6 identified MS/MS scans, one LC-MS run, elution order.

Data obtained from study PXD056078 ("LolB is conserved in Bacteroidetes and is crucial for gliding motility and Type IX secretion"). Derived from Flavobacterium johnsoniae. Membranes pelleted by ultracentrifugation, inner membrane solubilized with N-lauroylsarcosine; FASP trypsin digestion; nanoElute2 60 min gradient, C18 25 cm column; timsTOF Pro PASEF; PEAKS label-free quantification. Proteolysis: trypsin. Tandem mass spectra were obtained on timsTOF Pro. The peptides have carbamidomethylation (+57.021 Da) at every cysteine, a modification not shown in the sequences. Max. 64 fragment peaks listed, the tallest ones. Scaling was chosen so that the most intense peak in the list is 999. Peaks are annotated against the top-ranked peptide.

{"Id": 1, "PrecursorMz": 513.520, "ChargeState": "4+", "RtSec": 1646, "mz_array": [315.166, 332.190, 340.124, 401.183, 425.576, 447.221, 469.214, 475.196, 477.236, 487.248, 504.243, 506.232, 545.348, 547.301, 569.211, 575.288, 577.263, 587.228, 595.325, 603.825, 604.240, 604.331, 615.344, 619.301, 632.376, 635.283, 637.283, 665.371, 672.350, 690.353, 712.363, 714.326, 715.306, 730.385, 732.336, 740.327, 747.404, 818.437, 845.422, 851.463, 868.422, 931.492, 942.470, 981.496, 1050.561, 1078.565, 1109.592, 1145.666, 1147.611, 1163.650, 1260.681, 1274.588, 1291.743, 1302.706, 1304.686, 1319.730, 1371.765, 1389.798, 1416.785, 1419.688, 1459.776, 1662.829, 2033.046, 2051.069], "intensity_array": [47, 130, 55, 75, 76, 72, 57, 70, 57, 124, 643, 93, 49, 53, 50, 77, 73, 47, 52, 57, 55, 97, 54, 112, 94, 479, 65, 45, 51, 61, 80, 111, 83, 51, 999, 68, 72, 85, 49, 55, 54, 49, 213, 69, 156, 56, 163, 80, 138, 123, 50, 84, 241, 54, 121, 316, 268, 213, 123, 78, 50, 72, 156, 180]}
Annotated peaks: [(332.190, "y3 +GQK"), (447.221, "y4 +D"), (504.243, "y5 +G"), (635.283, "y6 +M"), (732.336, "y7 +P"), (845.422, "y8 +L"), (942.470, "y9 +P"), (1304.686, "y12 +AYK"), (1419.688, "y13 +D"), (1662.829, "y15 +DK"), (632.376, "b5"), (747.404, "b6 +D"), (818.437, "b7 +A"), (981.496, "b8 +Y"), (1109.592, "b9 +K"), (603.825, "b10(2+) +P"), (1319.730, "b11 +L"), (1416.785, "b12 +P"), (315.166, "y3-NH3"), (714.326, "y7-H2O"), (715.306, "y7-NH3"), (487.248, "b4-NH3"), (615.344, "b5-NH3"), (730.385, "b6-NH3"), (595.325, "b10-NH3(2+)"), (1302.706, "b11-NH3"), (1291.743, "a11"), (2051.069, "precursor")]
Top candidate: KLFDKDAYKPLPMGDGQK (0.99)
Bonds covered: 12 of 17; Residues the ladder does not order: K1-F3, D4-K5, G16-K18

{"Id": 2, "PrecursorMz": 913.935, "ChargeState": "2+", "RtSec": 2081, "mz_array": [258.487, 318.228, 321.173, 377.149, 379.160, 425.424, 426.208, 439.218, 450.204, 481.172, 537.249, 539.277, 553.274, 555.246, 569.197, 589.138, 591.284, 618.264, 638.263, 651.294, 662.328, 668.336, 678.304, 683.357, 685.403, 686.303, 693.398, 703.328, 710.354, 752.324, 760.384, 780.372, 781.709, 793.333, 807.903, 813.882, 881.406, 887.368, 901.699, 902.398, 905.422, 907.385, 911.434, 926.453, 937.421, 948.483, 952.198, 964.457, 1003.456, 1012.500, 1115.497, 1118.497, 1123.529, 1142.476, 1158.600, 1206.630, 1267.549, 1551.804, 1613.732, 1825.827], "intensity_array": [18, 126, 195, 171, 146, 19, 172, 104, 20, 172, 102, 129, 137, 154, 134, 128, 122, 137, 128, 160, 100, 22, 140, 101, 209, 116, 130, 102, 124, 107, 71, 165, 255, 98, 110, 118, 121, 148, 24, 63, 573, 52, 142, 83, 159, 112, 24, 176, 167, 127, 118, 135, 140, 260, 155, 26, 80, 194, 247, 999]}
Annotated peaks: [(321.173, "y3 +SSK"), (537.249, "y5 +DT"), (651.294, "y6 +N"), (1012.500, "y9 +FTI"), (1613.732, "y14"), (1123.529, "y10-H2O"), (439.218, "b4-NH3"), (539.277, "b5-H2O"), (668.336, "b6-H2O"), (905.422, "precursor-NH3(2+)")]
Top candidate: NVIETEEFTINDTSSK (0.90)
Bonds covered: 5 of 15; Residues the ladder does not order: N1-V2, I3-E7, F8-I10, D12-T13, S14-K16

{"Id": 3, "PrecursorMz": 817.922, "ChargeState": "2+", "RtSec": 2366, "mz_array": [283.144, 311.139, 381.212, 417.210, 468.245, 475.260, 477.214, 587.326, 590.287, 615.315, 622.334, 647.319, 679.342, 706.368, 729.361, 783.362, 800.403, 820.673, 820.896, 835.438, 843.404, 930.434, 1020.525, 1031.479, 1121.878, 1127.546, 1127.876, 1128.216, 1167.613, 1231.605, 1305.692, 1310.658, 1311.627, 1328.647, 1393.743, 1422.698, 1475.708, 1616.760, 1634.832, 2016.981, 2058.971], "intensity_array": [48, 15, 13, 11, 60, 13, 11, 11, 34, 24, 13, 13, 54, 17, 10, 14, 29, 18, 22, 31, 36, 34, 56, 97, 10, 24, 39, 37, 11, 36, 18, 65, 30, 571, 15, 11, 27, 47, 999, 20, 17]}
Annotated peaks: [(475.260, "y5"), (622.334, "y6 +F"), (679.342, "y7 +G"), (835.438, "y9 +GV"), (1020.525, "y11 +GQ"), (1167.613, "y12 +F"), (468.245, "b4"), (615.315, "b5 +F"), (800.403, "b7 +GQ"), (783.362, "b7-NH3"), (1634.832, "precursor")]
Top candidate: (-17.03)-QLKDFGQGVGFGTAAR (0.90)
Bonds covered: 6 of 15; Residues the ladder does not order: Q1-D4, G6-Q7, G8-V9, G12-R16

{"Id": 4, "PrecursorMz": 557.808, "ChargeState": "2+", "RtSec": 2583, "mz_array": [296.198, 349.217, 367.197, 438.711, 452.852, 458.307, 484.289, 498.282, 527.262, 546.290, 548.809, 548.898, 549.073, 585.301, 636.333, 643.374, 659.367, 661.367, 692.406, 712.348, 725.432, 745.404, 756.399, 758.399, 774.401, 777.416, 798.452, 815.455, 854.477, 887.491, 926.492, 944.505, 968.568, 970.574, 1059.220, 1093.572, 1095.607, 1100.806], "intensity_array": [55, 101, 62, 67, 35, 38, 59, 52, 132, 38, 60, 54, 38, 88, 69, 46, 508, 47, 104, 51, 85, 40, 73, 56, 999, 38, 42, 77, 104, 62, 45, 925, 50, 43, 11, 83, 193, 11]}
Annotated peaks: [(546.290, "y4"), (659.367, "y5 +L"), (774.401, "y6 +D"), (887.491, "y7 +L"), (944.505, "y8 +G"), (725.432, "b7"), (484.289, "b9(2+) +LE"), (756.399, "y6-H2O"), (926.492, "y8-H2O"), (548.809, "precursor-H2O(2+)")]
Top candidate: GLGLDLRLEE (0.99)
Bonds covered: 7 of 9; Residues the ladder does not order: G1-L2, L8-E9

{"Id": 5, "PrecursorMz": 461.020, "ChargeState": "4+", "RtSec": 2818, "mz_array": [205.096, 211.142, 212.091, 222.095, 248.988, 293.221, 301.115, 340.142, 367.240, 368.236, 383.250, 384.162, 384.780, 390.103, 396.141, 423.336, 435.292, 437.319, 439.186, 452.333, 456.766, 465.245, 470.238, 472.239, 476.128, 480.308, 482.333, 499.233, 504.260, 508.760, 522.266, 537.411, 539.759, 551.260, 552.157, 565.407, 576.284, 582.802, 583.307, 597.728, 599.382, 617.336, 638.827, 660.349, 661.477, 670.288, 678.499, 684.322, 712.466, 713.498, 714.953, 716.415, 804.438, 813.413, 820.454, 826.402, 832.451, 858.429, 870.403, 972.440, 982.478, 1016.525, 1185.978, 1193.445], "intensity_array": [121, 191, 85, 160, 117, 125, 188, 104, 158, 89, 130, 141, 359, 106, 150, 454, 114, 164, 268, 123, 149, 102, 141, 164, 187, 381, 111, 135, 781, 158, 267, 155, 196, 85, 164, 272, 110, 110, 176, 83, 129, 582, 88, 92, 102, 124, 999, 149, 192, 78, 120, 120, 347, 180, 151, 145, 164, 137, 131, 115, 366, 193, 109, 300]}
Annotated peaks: [(504.260, "y4"), (617.336, "y5 +I"), (716.415, "y6 +V"), (1016.525, "y9 +GQD"), (508.760, "y9(2+)"), (638.827, "y11(2+) +LF"), (565.407, "b5"), (678.499, "b6 +L"), (813.413, "y7-H2O"), (435.292, "b4-NH3"), (661.477, "b6-NH3"), (537.411, "a5"), (456.766, "precursor-NH3(4+)"), (301.115, "internal GQD"), (465.245, "internal DVIH")]
Top candidate: LKIPLLFGQDVIHGYK (0.90)
Bonds covered: 6 of 15; Residues the ladder does not order: L1-L5, G8-D10, H13-K16

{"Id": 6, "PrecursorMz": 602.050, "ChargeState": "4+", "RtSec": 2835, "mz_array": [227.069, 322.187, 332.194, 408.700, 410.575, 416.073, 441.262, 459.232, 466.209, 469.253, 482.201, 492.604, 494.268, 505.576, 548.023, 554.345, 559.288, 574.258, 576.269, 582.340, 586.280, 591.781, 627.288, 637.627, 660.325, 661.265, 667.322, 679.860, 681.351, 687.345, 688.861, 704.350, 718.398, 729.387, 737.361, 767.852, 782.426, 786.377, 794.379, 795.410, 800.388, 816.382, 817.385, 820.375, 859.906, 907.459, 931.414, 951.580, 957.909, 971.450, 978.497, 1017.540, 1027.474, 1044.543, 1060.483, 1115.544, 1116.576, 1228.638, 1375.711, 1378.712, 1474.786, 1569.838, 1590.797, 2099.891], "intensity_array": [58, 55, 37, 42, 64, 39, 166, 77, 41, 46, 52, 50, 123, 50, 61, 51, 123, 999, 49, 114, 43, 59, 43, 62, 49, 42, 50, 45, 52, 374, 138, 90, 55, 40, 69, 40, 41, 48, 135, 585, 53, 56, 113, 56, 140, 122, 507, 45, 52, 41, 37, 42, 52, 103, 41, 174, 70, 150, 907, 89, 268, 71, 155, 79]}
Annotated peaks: [(494.268, "y4"), (737.361, "y7 +GAD"), (794.379, "y8 +G"), (907.459, "y9 +I"), (1044.543, "y10 +H"), (1115.544, "y11 +A"), (1228.638, "y12 +L"), (1375.711, "y13 +F"), (1474.786, "y14 +V"), (795.410, "y15(2+) +D"), (459.232, "b4"), (574.258, "b5 +D"), (687.345, "b6 +L"), (816.382, "b7 +E"), (408.700, "b7(2+)"), (931.414, "b8 +D"), (466.209, "b8(2+)"), (681.351, "b12(2+)"), (729.387, "y14-NH3(2+)"), (322.187, "internal LAH"), (469.253, "internal FLAH")]
Top candidate: RNSTDLEDVFLAHIGGADTFAR (0.99)
Bonds covered: 13 of 21; Residues the ladder does not order: R1-T4, G16-D18, T19-R22